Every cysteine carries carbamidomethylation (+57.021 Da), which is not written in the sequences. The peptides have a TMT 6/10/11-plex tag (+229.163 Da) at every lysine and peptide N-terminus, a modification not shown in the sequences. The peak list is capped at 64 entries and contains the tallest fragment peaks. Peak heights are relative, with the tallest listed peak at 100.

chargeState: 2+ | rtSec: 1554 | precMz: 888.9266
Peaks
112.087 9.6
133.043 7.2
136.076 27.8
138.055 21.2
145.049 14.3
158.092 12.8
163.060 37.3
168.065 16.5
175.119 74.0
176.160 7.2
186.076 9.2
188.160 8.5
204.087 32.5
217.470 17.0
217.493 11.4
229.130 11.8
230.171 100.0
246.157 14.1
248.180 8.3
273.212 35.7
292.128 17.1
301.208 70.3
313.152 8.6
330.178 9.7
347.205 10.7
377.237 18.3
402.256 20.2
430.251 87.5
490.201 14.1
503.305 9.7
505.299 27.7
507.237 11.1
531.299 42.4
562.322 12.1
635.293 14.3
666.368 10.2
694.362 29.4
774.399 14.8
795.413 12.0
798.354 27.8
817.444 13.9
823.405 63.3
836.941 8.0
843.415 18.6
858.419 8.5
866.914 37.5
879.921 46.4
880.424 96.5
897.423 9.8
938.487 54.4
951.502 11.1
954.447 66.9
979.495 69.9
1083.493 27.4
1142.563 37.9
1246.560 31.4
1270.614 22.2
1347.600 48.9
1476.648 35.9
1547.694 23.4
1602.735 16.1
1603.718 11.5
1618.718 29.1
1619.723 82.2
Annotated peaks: 175.119 is y(1) +R | 246.157 is y(2) +A | 347.205 is y(3) +T | 507.237 is y(4) +C | 635.293 is y(5) +Q | 798.354 is y(6) +Y | 897.423 is y(7) +V | 954.447 is y(8) +G | 1083.493 is y(9) +E | 1246.560 is y(10) +Y | 1347.600 is y(11) +T | 1476.648 is y(12) +E | 301.208 is b(1) +A | 430.251 is b(2) +E | 531.299 is b(3) +T | 694.362 is b(4) +Y | 823.405 is b(5) +E | 880.424 is b(6) +G | 979.495 is b(7) +V | 1142.563 is b(8) +Y | 1270.614 is b(9) +Q | 1602.735 is b(12) +CTA | 158.092 is y(1)-NH3 | 229.130 is y(2)-NH3 | 330.178 is y(3)-NH3 | 273.212 is a(1) | 402.256 is a(2) | 503.305 is a(3) | 666.368 is a(4) | 795.413 is a(5) | 951.502 is a(7) | 879.921 is precursor-H2O^2 | 292.128 is YQ internal | 112.087 is R-NH3 immonium | 133.043 is C(cam) immonium | 136.076 is Y immonium | 230.171 is tag ion
Proposed peptide: AETYEGVYQCTAR, probability 0.99
Chemical formula: C73[13C]4H118N19[15N]O26S
Monoisotopic mass: 1775.8351 Da
Explained intensity: 69%
Backbone bonds with an ion: 12 of 12
Precursor neutral mass: 1775.839 Da
Order not fixed by the main ion series: none

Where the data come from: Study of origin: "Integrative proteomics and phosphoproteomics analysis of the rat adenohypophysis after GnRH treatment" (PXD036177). Species sampled: Rattus norvegicus. Conditions of this sample: material: adenohypophysis; multiplexed conditions: negative control and GnRH (gonadorelin) treated. Enzymatic digestion was performed using trypsin. Instrument: Q Exactive HF, HCD.